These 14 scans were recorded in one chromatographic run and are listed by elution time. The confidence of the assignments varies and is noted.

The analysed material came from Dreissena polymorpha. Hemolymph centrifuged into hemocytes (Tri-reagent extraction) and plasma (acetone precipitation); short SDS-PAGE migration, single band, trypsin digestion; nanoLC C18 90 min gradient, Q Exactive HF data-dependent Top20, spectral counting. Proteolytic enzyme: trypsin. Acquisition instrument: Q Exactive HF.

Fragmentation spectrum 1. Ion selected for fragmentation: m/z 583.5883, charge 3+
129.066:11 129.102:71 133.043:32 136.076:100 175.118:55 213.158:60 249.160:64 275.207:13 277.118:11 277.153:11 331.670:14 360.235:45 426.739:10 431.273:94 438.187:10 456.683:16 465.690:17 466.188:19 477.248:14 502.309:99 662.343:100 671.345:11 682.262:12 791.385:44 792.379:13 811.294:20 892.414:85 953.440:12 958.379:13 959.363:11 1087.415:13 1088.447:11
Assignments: 662.343: y6; 502.309: y5; 431.273: y4; 175.118: y1; 360.235: y3; 791.385: y7; 133.043: C(cam) immonium; 811.294: b7; 466.188: b4; 331.670: y6^2; 1087.415: b9; 958.379: b8; 682.262: b6; 277.118: b5^2; 129.066: int(AG)
Putative IDs:
1. C[Pyro-carbamidomethyl]KGHSEEFEC[Carbamidomethyl]AAGKR [favoured]

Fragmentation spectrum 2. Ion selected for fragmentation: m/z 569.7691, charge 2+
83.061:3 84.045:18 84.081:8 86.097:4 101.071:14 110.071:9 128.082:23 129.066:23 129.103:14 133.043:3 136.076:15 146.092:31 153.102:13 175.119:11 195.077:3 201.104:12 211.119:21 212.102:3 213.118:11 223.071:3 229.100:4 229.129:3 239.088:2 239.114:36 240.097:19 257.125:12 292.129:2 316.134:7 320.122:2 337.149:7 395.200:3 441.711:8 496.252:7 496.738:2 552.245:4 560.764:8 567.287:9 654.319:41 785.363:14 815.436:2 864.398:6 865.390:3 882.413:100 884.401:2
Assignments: no ion series assigned
Putative IDs: no peptide assigned

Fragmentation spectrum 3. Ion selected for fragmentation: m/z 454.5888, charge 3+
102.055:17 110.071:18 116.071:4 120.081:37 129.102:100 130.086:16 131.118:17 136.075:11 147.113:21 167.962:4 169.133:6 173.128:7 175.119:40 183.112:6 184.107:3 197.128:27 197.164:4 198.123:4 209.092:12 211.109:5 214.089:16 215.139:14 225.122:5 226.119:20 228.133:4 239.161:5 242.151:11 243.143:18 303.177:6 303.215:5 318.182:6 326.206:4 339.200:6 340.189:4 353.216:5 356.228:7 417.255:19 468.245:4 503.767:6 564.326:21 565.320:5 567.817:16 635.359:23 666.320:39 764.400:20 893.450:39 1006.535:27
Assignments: no ion series assigned
Putative IDs: none found

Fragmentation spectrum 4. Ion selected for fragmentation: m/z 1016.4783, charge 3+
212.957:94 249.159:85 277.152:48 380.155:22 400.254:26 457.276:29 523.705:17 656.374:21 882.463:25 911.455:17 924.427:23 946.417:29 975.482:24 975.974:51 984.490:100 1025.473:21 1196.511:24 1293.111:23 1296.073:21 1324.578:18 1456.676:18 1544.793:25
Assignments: 249.159: a2; 277.152: b2; 946.417: b15^2; 457.276: y5; 400.254: y4; 882.463: y9; 975.482: y17^2; 656.374: y7
Putative IDs:
1. IYWSTESDDERTRHDC[Carbamidomethyl]IPEAQGPGVK isolated at M+1 [probable]
Intensity explained: 38%
Cleavages seen: 7 of 25
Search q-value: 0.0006
Residues the ladder does not order: I1-Y2, W3-D9, E10-D15, C16-I17, P18-E19, A20-Q21, P23-K26

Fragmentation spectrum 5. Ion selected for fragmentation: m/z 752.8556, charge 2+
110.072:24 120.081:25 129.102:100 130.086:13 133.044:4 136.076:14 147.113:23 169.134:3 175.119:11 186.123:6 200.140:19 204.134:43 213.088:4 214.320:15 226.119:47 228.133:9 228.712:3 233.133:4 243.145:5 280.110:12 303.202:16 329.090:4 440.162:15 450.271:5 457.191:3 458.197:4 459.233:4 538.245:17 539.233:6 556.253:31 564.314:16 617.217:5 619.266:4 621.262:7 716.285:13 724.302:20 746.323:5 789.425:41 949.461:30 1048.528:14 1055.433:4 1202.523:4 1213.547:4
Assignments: 129.102: y1-H2O; 226.119: int(N[Ammonia-loss]K); 204.134: y2; 789.425: y8; 556.253: b5; 949.461: y9; 120.081: F immonium; 147.113: y1; 538.245: b5-H2O; 564.314: y6; 303.202: y3; 440.162: b4-NH3; 1048.528: y10; 716.285: b6; 130.086: y1-NH3; 186.123: y2-H2O; 539.233: b5-NH3; 450.271: y4; 133.044: a1; 1202.523: b11; 1055.433: b10; 329.090: b3; 457.191: b4
Putative IDs:
1. C[Carbamidomethyl]AN[Ammonia-loss]KVC[Carbamidomethyl]PQGGFVGK [favoured]

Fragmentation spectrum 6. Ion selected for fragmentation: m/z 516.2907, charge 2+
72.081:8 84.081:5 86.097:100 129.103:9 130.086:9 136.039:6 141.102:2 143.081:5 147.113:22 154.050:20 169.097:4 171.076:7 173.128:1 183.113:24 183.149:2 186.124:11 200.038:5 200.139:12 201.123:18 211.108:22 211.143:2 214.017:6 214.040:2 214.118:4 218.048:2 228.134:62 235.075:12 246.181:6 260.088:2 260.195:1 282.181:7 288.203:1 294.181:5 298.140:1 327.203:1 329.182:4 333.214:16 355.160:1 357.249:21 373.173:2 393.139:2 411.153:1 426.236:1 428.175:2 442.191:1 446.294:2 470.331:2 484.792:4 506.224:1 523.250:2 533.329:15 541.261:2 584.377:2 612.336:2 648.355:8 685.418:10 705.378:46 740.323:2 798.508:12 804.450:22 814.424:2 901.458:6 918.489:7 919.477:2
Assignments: 86.097: L/I immonium; 228.134: b2; 705.378: y7; 183.113: int(SL-H2O); 804.450: y8; 211.108: b2-NH3; 147.113: y1; 201.123: int(SL); 333.214: y3; 533.329: y5; 200.139: a2; 186.124: int(NV-CO); 129.103: y1-H2O; 130.086: y1-NH3; 648.355: y6; 72.081: V immonium; 918.489: y9; 246.181: y2; 901.458: y9-NH3; 84.081: K-NH3 immonium; 214.118: int(NV); 260.088: int(GDS); 446.294: y4; 373.173: int(GDSL); 327.203: b3; 173.128: int(SL-CO)
Putative IDs:
1. LNVGDSLSVK [favoured]

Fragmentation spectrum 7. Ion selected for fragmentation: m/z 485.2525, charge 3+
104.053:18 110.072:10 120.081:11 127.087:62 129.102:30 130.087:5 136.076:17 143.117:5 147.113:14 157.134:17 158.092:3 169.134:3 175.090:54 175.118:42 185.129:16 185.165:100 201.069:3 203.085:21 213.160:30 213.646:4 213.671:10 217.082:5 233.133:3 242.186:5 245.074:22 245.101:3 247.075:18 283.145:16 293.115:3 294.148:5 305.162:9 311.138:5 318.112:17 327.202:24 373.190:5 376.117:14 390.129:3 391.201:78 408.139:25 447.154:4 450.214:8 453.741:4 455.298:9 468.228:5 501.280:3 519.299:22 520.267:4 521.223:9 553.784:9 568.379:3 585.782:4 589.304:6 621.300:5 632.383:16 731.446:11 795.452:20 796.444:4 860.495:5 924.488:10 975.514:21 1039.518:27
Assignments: 185.165: a2; 213.160: b2; 129.102: y1-H2O; 1039.518: y8; 408.139: int(DEY); 975.514: y8-CH4SO; 795.452: y6; 104.053: M immonium; 318.112: int(AMD); 136.076: Y immonium; 632.383: y5; 147.113: y1; 376.117: int(MDE); 731.446: y6-CH4SO; 924.488: y7; 553.784: y9-CH4SO^2; 589.304: y10-CH4SO^2; 242.186: y2-H2O; 621.300: y10^2; 130.087: y1-NH3; 860.495: y7-CH4SO; 373.190: int(M[Oxidation]KP); 520.267: y8^2; 453.741: y7-H2O^2; 585.782: y9^2; 447.154: int(AMDE); 390.129: int(DEY-H2O)
Putative IDs:
1. VLAMDEYM[Oxidation]KPIK [favoured]

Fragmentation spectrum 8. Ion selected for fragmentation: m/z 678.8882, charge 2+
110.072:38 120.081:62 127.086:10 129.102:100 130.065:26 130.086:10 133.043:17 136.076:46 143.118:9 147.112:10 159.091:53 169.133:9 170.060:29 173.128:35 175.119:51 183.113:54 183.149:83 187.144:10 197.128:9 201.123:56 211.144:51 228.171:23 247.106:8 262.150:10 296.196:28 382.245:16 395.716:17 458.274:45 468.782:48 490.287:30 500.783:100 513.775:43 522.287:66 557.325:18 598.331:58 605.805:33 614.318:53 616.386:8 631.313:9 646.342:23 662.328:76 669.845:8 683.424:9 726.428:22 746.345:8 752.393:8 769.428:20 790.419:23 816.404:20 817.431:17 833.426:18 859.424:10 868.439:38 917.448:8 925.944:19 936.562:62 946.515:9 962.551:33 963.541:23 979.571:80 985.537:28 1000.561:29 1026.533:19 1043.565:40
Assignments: 979.571: y9-CH4SO; 662.328: y6; 522.287: y9^2; 598.331: y6-CH4SO; 201.123: b2; 183.113: b2-H2O; 175.119: y1; 458.274: y4; 513.775: y9-NH3^2; 1043.565: y9; 173.128: a2; 490.287: y9-CH4SO^2; 296.196: b3-H2O; 769.428: y7-CH4SO; 816.404: y7-NH3; 1026.533: y9-NH3; 833.426: y7; 382.245: int(PLK[Carbamyl]); 262.150: y2; 946.515: y8
Putative IDs:
1. VTIPLK[Carbamyl]GM[Oxidation]PVSR [probable]
Precursor error: +1.7 ppm
Intensity explained: 38%
Cleavages seen: 8 of 11
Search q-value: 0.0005
Residues the ladder does not order: V1-T2, G7-M8, P9-V10

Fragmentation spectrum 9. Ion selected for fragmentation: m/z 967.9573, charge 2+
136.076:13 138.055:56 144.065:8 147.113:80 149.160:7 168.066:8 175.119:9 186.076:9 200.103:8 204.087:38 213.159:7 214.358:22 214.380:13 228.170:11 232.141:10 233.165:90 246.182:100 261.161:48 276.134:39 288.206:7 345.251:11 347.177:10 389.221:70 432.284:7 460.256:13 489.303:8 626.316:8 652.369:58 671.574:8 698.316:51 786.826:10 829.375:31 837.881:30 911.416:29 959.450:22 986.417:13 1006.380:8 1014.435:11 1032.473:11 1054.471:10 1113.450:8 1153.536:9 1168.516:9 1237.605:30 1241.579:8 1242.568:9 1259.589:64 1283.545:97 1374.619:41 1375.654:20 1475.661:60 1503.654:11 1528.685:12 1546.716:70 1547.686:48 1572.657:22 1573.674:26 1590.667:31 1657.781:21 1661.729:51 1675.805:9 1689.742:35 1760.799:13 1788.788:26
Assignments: 246.182: y2; 1283.545: b12; 233.165: a2; 147.113: y1; 389.221: b3; 1546.716: y15; 1475.661: y14; 652.369: y6; 698.316: b6; 261.161: b2; 1374.619: y13; 276.134: int(FQ); 1689.742: b16; 829.375: y16-NH3^2; 1590.667: b15; 837.881: y16^2; 1237.605: y12; 911.416: y17^2; 1788.788: b17; 1572.657: b15-H2O; 959.450: precursor-NH3^2; 136.076: Y immonium; 460.256: b4; 1528.685: y15-H2O; 1503.654: b14; 228.170: y2-H2O; 345.251: y3; 1054.471: b10; 1168.516: b11; 489.303: y5; 200.103: int(QA); 432.284: y4
Putative IDs:
1. IFQATDGGIENDYGSVVK and a sodium ion in place of a proton (+21.982 Da), position not fixed by the fragments [probable]

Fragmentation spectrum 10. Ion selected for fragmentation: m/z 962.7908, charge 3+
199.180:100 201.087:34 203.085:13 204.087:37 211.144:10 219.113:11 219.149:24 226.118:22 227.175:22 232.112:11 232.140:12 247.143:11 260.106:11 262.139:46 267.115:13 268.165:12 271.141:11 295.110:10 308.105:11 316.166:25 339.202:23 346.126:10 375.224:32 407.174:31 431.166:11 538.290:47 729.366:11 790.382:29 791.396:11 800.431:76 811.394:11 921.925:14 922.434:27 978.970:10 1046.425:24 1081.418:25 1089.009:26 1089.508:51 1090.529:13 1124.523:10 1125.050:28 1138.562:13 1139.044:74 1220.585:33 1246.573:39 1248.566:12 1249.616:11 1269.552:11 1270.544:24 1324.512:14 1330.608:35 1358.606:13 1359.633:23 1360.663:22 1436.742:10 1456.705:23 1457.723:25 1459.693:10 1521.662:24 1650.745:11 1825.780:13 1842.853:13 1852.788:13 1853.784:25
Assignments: 199.180: a2; 538.290: y4; 262.139: y2; 375.224: y3; 922.434: y15^2+i; 227.175: b2; 921.925: y15^2; 1842.853: y15; 346.126: int(DTE)
Putative IDs:
1. LLGDTEDWLYDEGENQNKQVYIDK isolated at M+1 [uncertain]

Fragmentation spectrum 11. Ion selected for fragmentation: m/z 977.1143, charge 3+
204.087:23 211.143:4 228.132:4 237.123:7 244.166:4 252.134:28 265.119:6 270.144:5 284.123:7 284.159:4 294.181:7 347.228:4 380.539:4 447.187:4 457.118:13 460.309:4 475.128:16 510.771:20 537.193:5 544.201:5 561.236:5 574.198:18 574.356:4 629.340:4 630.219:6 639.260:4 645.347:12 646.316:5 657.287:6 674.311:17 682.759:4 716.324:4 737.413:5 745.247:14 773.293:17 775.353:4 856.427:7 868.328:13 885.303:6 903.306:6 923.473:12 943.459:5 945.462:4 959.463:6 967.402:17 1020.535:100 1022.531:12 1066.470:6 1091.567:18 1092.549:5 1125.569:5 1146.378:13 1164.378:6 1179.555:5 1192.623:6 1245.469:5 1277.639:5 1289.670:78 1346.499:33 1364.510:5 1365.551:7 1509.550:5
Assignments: 1020.535: y9; 1289.670: y12; 1346.499: b12-H2O; 252.134: int(PTA-H2O); 510.771: y9^2; 1091.567: y10; 674.311: int(PGEYNI); 745.247: b6; 457.118: int(DN[Ammonia-loss]ED); 1146.378: b10-H2O; 923.473: y8; 645.347: y12^2; 284.123: int(PGE); 237.123: int(TY-CO); 630.219: b5; 903.306: b8; 885.303: b8-H2O; 1192.623: y11; 1164.378: b10; 265.119: int(TY); 737.413: y6; 1364.510: b12; 1509.550: b13-H2O; 1245.469: b11-H2O; 270.144: int(PTA); 211.143: int(LP); 574.356: y5; 228.132: int(NI); 347.228: y3; 682.759: b12^2; 447.187: int(PGEY); 460.309: y4
Putative IDs:
1. C[Carbamidomethyl]KDN[Ammonia-loss]EDGTC[Carbamidomethyl]TVTYLPTAPGEYNITVK [favoured]

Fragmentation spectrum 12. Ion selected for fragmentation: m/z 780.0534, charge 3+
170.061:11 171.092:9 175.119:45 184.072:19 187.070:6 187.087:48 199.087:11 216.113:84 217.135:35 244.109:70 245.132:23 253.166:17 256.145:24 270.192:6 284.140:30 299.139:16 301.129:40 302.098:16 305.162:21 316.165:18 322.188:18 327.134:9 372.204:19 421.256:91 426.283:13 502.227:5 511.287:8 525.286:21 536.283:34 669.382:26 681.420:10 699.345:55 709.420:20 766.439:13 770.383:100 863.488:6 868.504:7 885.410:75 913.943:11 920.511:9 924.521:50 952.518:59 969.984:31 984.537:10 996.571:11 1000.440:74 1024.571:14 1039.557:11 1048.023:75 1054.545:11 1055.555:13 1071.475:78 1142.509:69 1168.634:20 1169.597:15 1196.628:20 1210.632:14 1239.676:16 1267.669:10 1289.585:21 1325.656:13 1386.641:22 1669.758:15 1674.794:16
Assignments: 770.383: y6; 421.256: y3; 216.113: a2; 1071.475: y9; 885.410: y7; 1048.023: y18^2; 1000.440: y8; 244.109: b2; 1142.509: y10; 952.518: b8; 699.345: y5; 924.521: a8; 175.119: y1; 301.129: b3; 536.283: y4; 969.984: y16^2; 284.140: int(PW); 669.382: b6; 256.145: int(PW-CO); 1386.641: y12; 305.162: y2-NH3; 525.286: b9^2; 1289.585: y11; 1196.628: b10; 316.165: int(PFA); 322.188: y2; 302.098: int(ADD); 1239.676: a11; 1669.758: y14; 426.283: int(GVIR); 766.439: b7; 1267.669: b11; 270.192: int(IR); 187.070: int(AD); 502.227: int(PFAAD)
Putative IDs:
1. GWGVIRPWPFAADDAYDVFR [favoured]

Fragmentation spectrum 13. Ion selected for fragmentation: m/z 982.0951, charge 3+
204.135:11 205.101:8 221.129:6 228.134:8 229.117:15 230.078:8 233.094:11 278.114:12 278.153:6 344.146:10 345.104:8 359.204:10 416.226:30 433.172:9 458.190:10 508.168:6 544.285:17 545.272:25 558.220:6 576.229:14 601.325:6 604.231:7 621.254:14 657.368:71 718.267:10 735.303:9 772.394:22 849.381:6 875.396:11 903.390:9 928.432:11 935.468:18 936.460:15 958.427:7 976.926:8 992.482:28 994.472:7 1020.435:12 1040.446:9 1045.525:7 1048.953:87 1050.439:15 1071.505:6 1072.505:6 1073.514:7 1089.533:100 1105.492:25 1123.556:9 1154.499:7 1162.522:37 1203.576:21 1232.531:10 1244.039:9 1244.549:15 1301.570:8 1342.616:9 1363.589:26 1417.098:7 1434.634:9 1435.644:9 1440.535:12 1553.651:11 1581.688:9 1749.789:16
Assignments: no ion series assigned
Putative IDs: no confident match

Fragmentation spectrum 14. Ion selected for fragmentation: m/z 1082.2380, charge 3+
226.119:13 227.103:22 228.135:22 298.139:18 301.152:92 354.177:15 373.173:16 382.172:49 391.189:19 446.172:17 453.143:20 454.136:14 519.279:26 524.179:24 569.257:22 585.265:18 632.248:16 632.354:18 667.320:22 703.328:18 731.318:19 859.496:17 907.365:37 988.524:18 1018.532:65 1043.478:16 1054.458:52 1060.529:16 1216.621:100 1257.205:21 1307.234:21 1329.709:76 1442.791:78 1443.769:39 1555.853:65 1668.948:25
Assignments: 1216.621: y10; 1442.791: y12; 1329.709: y11; 1555.853: y13; 382.172: b5-CH4SO; 519.279: y4; 1668.948: y14; 667.320: b7-CH4SO; 228.135: int(LN); 1307.234: y23^2; 731.318: b7; 391.189: y3; 632.354: y5; 703.328: a7; 988.524: y8; 859.496: y7; 446.172: b5; 373.173: y3-H2O; 632.248: b6
Putative IDs:
1. GPSGM[Oxidation]WVGFN[Deamidated]VIDKALLLLNNENILKEDK [uncertain]
2. GPSGM[Oxidation]WVGFNVIDKALLLLNNENILKEDK isolated at M+1 [uncertain]
Either deamidation, or the instrument picked a heavier isotope.